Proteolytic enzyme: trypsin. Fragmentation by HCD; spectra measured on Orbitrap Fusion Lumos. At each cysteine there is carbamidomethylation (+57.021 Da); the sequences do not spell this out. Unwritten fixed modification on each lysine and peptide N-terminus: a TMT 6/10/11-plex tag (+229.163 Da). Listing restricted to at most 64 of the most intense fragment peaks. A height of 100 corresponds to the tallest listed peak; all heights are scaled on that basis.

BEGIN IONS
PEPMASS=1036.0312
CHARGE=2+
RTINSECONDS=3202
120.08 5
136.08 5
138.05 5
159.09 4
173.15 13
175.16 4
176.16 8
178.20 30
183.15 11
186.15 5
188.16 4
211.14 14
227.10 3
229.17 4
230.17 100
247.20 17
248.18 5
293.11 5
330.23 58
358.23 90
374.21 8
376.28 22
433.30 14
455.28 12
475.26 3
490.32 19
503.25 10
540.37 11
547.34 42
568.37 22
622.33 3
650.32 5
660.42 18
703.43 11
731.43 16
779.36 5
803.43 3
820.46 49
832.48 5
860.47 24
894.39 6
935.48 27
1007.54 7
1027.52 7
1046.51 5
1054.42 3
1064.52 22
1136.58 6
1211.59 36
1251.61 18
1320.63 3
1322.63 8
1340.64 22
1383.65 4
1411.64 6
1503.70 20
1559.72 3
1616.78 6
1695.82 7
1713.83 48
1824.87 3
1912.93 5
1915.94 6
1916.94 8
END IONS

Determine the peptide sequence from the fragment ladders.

Precursor: m/z 1036.0312; charge: 2+; neutral mass: 2070.048 Da.

The y ladder begins at 19.018 (water plus a proton) and is read from the C-terminus:
y1 376.28: +357.26 = K(+229.16)
y2 433.30: +57.02 = G
y3 490.32: +57.02 = G
y4 547.34: +57.02 = G
y5 660.42: +113.08 = L/I
y6 820.46: +160.04 = C(+57.02)
y7 935.48: +115.02 = D
y8 1064.52: +129.04 = E
y9 1211.59: +147.07 = F
y10 1340.64: +129.05 = E
y11 1503.70: +163.06 = Y
y12 1616.78: +113.08 = L/I
y13 1713.83: +97.05 = P
Beyond the last y ion, up to the whole peptide (MH+): 357.23 = Q with the terminal +229.16

Take a proton (1.007) as the start and read the b series from the N-terminus:
b1 358.23: +357.22 = Q with the terminal +229.16
b2 455.28: +97.05 = P
b3 568.37: +113.09 = L/I
b4 731.43: +163.06 = Y
b5 860.47: +129.04 = E
b6 1007.54: +147.07 = F
b7 1136.58: +129.04 = E
b8 1251.61: +115.03 = D
b9 1411.64: +160.03 = C(+57.02)

The spectrum is assigned to QPLYEFEDCLGGGK, calculated mass 2070.050 Da. The mass differences alone cannot distinguish L from I.

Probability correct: 0.99
Matched peaks:
ion	m/z
y1	376.28
y2	433.30
y3	490.32
y4	547.34
y5	660.42
y6	820.46
y7	935.48
y8	1064.52
y9	1211.59
y10	1340.64
y11	1503.70
y12	1616.78
y13	1713.83
b1	358.23
b2	455.28
b3	568.37
b4	731.43
b5	860.47
b6	1007.54
b7	1136.58
b8	1251.61
b9	1411.64
y6-17	803.43
y8-18	1046.51
y10-18	1322.63
a1	330.23
a3	540.37
a4	703.43
a5	832.48
a9	1383.65
p-17(2+)	1027.52
int. PL-28	183.15
int. PL	211.14
int. YE	293.11
int. PLY	374.21
int. PLYE	503.25
int. PLYEF	650.32
int. PLYEFE	779.36
imm F	120.08
imm Y	136.08
cleaved tag	230.17